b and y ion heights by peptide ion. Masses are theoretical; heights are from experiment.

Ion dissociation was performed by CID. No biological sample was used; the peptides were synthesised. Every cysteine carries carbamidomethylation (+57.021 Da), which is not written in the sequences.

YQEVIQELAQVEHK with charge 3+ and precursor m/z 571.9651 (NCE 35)
[256.645, 1] = y_4^2, [284.172, 1] = y_2, [292.129, 11] = b_2, [320.674, 1] = y_5^2, [356.193, 1] = y_6^2
[413.214, 2] = y_3, [421.172, 3] = b_3, [477.256, 1] = y_8^2, [512.283, 3] = y_4, [520.240, 2] = b_4
[541.285, 2] = y_9^2, [597.828, 8] = y_10^2, [633.324, 1] = b_5, [640.341, 2] = y_5, [647.362, 13] = y_11^2
[711.883, 100] = y_12^2, [761.383, 1] = b_6, [775.912, 9] = y_13^2, [784.391, 1] = b_13^2, [824.462, 2] = y_7
[890.425, 2] = b_7, [953.505, 1] = y_8, [1003.509, 1] = b_8, [1074.547, 1] = b_9, [1081.564, 1] = y_9
[1194.648, 1] = y_10, [1202.605, 1] = b_10, [1301.674, 1] = b_11, [1430.716, 1] = b_12

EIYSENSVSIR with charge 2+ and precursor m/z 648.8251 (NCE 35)
[243.134, 10] = b_2, [281.171, 1] = y_5^2, [288.203, 9] = y_2, [338.193, 1] = y_6^2, [375.235, 94] = y_3
[406.197, 4] = b_3, [446.230, 3] = y_8^2, [474.303, 18] = y_4, [493.229, 3] = b_4, [527.762, 100] = y_9^2
[561.336, 20] = y_5, [584.304, 2] = y_10^2, [622.272, 11] = b_5, [675.378, 47] = y_6, [736.315, 3] = b_6
[804.421, 21] = y_7, [823.347, 4] = b_7, [891.453, 50] = y_8, [922.415, 13] = b_8, [1009.447, 2] = b_9
[1054.516, 51] = y_9, [1122.531, 2] = b_10, [1167.600, 1] = y_10

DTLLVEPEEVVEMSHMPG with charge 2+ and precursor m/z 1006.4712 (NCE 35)
[304.133, 1] = y_3, [330.166, 5] = b_3, [441.191, 4] = y_4, [443.250, 15] = b_4, [528.224, 3] = y_5
[542.318, 17] = b_5, [558.247, 2] = y_10^2, [659.264, 7] = y_6, [671.294, 24] = y_12^2, [671.361, 24] = b_6
[735.816, 3] = y_13^2, [768.414, 1] = b_7, [785.350, 2] = y_14^2, [788.307, 12] = y_7, [841.892, 10] = y_15^2
[854.909, 8] = b_15^2, [887.375, 11] = y_8, [897.456, 1] = b_8, [898.434, 7] = y_16^2, [920.429, 6] = b_16^2
[948.958, 6] = y_17^2, [968.955, 15] = b_17^2, [986.443, 4] = y_9, [1026.499, 2] = b_9, [1115.486, 3] = y_10
[1125.567, 7] = b_10, [1224.636, 8] = b_11, [1244.529, 2] = y_11, [1341.581, 100] = y_12, [1353.678, 5] = b_12
[1470.624, 67] = y_13, [1484.719, 5] = b_13, [1569.692, 16] = y_14, [1571.751, 4] = b_14, [1682.776, 1] = y_15
[1708.810, 3] = b_15, [1839.850, 13] = b_16

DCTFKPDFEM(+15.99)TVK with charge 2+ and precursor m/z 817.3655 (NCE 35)
[246.181, 1] = y_2, [276.065, 7] = b_2, [347.229, 1] = y_3, [375.168, 1] = b_6^2, [377.113, 8] = b_3
[443.205, 3] = y_7^2, [491.731, 1] = y_8^2, [494.264, 5] = y_4, [506.216, 25] = b_8^2, [524.181, 6] = b_4
[555.779, 2] = y_9^2, [570.737, 1] = b_9^2, [623.307, 3] = y_5, [629.313, 3] = y_10^2, [644.255, 5] = b_10^2
[652.276, 14] = b_5, [679.837, 14] = y_11^2, [744.313, 2] = b_12^2, [749.329, 4] = b_6, [759.852, 66] = y_12^2
[770.375, 16] = y_6, [864.356, 11] = b_7, [885.402, 4] = y_7, [982.455, 100] = y_8, [1011.424, 2] = b_8
[1110.550, 13] = y_9, [1140.467, 6] = b_9, [1257.618, 7] = y_10, [1287.502, 2] = b_10, [1358.666, 3] = y_11
[1388.550, 3] = b_11, [1487.618, 4] = b_12, [1518.697, 1] = y_12

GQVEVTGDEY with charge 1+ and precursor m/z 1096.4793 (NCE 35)
[311.124, 1] = y_2, [414.198, 4] = b_4, [426.151, 1] = y_3, [483.172, 1] = y_4, [513.267, 19] = b_5
[584.220, 28] = y_5, [614.314, 22] = b_6, [671.336, 7] = b_7, [683.288, 26] = y_6, [786.363, 30] = b_8
[812.331, 18] = y_7, [911.399, 13] = y_8, [915.405, 100] = b_9, [1039.458, 1] = y_9

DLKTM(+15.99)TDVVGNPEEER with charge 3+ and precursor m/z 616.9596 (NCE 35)
[175.119, 1] = y_1, [217.106, 1] = y_3^2, [229.118, 5] = b_2, [303.152, 1] = b_5^2, [304.162, 5] = y_2
[330.153, 24] = y_5^2, [357.213, 8] = b_3, [387.175, 11] = y_6^2, [411.189, 3] = b_7^2, [415.686, 10] = y_7^2
[433.204, 7] = y_3, [458.261, 1] = b_4, [460.723, 11] = b_8^2, [465.220, 17] = y_8^2, [510.258, 54] = b_9^2
[514.754, 7] = y_9^2, [538.768, 17] = b_10^2, [562.247, 8] = y_4, [572.267, 10] = y_10^2, [595.790, 56] = b_11^2
[605.296, 100] = b_5, [644.316, 1] = b_12^2, [659.299, 47] = y_5, [696.309, 3] = y_12^2, [706.344, 3] = b_6
[746.833, 3] = y_13^2, [773.342, 21] = y_6, [773.359, 21] = b_14^2, [810.880, 10] = y_14^2, [821.371, 6] = b_7
[830.364, 60] = y_7, [837.880, 12] = b_15^2, [867.422, 2] = y_15^2, [920.439, 26] = b_8, [929.432, 8] = y_8
[1019.508, 8] = b_9, [1028.501, 1] = y_9, [1076.529, 5] = b_10, [1190.572, 5] = b_11, [1244.575, 1] = y_11

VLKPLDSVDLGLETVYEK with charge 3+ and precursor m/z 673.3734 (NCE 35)
[213.160, 3] = b_2, [220.113, 1] = y_3^2, [269.647, 1] = y_4^2, [276.155, 7] = y_2, [276.199, 7] = b_5^2
[320.171, 1] = y_5^2, [341.255, 5] = b_3, [377.229, 1] = b_7^2, [384.692, 1] = y_6^2, [438.307, 1] = b_4
[439.219, 69] = y_3, [441.234, 10] = y_7^2, [469.745, 3] = y_8^2, [526.287, 12] = y_9^2, [538.287, 41] = y_4
[540.819, 21] = b_10^2, [551.392, 3] = b_5, [569.329, 17] = b_11^2, [583.801, 5] = y_10^2, [625.871, 40] = b_12^2
[639.335, 63] = y_5, [666.419, 1] = b_6, [676.851, 2] = y_12^2, [690.393, 17] = b_13^2, [734.364, 5] = y_13^2
[740.917, 27] = b_14^2, [753.451, 7] = b_7, [768.377, 96] = y_6, [790.451, 54] = b_15^2, [790.906, 54] = y_14^2
[839.433, 16] = y_15^2, [852.519, 13] = b_8, [871.982, 21] = b_16^2, [881.461, 39] = y_7, [903.480, 16] = y_16^2
[936.504, 36] = b_17^2, [938.483, 100] = y_8, [960.022, 1] = y_17^2, [967.546, 29] = b_9, [1051.567, 8] = y_9
[1080.630, 7] = b_10, [1137.651, 10] = b_11, [1166.594, 10] = y_10, [1250.735, 1] = b_12, [1265.662, 1] = y_11
[1352.694, 6] = y_12, [1379.778, 1] = b_13, [1467.721, 1] = y_13, [1480.826, 1] = b_14, [1580.805, 1] = y_14

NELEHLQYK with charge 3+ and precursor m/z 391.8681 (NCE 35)
[147.113, 2] = y_1, [155.592, 1] = y_2^2, [219.621, 1] = y_3^2, [244.093, 17] = b_2, [276.163, 6] = y_4^2
[310.176, 3] = y_2, [312.143, 4] = b_5^2, [344.692, 12] = y_5^2, [357.177, 7] = b_3, [368.685, 2] = b_6^2
[409.214, 42] = y_6^2, [432.714, 1] = b_7^2, [438.235, 2] = y_3, [465.756, 100] = y_7^2, [486.219, 1] = b_4
[514.246, 1] = b_8^2, [530.277, 23] = y_8^2, [551.319, 2] = y_4, [623.278, 1] = b_5, [688.378, 1] = y_5
[817.420, 1] = y_6, [864.421, 1] = b_7

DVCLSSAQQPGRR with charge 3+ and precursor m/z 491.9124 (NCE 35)
[166.114, 1] = y_2^2, [175.119, 1] = y_1, [215.103, 8] = b_2, [243.151, 1] = y_4^2, [307.180, 1] = y_5^2
[331.220, 1] = y_2, [371.209, 1] = y_6^2, [375.133, 9] = b_3, [388.242, 1] = y_3, [406.728, 2] = y_7^2
[450.244, 5] = y_8^2, [485.294, 3] = y_4, [488.217, 1] = b_4, [550.302, 20] = y_10^2, [575.249, 2] = b_5
[613.353, 1] = y_5, [630.317, 100] = y_11^2, [650.309, 1] = b_12^2, [662.281, 1] = b_6, [679.852, 1] = y_12^2
[733.319, 1] = b_7, [741.411, 1] = y_6, [812.449, 1] = y_7, [861.377, 1] = b_8, [899.481, 1] = y_8
[989.436, 1] = b_9

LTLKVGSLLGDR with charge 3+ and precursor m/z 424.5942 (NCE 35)
[174.087, 1] = y_3^2, [175.119, 2] = y_1, [215.139, 14] = b_2, [230.629, 10] = y_4^2, [278.197, 1] = b_5^2
[287.171, 3] = y_5^2, [290.146, 2] = y_2, [306.708, 1] = b_6^2, [328.223, 1] = b_3, [330.687, 1] = y_6^2
[347.167, 52] = y_3, [350.224, 1] = b_7^2, [359.198, 1] = y_7^2, [406.766, 12] = b_8^2, [408.732, 1] = y_8^2
[456.318, 1] = b_4, [460.251, 20] = y_4, [463.308, 13] = b_9^2, [472.780, 7] = y_9^2, [491.818, 1] = b_10^2
[529.322, 100] = y_10^2, [549.332, 1] = b_11^2, [555.386, 1] = b_5, [573.336, 1] = y_5, [579.846, 26] = y_11^2
[612.408, 1] = b_6, [660.367, 1] = y_6, [699.440, 4] = b_7, [717.389, 1] = y_7, [812.524, 17] = b_8
[816.457, 1] = y_8, [925.608, 1] = b_9, [944.552, 1] = y_9